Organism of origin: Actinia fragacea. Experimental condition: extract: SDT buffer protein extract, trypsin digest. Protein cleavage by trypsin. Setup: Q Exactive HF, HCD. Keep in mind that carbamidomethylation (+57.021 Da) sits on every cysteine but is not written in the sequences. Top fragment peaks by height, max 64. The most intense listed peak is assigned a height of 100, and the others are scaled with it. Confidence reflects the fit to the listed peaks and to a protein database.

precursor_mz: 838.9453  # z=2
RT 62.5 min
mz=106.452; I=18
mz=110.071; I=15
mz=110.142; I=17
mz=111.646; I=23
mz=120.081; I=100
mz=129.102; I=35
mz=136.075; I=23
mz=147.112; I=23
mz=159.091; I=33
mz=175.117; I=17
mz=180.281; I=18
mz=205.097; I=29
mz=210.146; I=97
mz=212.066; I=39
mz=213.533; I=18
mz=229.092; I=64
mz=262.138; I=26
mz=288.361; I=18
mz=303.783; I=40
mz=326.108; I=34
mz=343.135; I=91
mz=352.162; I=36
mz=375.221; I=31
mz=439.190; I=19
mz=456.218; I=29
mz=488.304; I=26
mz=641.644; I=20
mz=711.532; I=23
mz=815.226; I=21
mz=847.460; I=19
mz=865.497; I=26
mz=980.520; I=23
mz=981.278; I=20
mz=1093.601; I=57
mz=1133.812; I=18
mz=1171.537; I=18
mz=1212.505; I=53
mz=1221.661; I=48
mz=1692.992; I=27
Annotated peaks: y1 at 147.112; y2 at 262.138; y3 at 375.221; y4 at 488.304; y7 at 865.497; y8 at 980.520; y9 at 1093.601; y10 at 1221.661; b2 at 229.092; b3 at 343.135; b4 at 456.218; y1-18 at 129.102; b2-17 at 212.066; b3-17 at 326.108; b4-17 at 439.190; Y immonium at 136.075
Possible peptides:
1. NNNIQIDTLYIIDK (confidence 99%)
Calculated mass: 1675.8781 Da | Error: -1.2 ppm | Explained intensity: 46% | Source protein: Uncharacterized protein LOC116299945 isoform X1 (LOC116299945, A0A6P8I8Y7) | Position in protein: 322-335 | Neutral mass: 1675.876 Da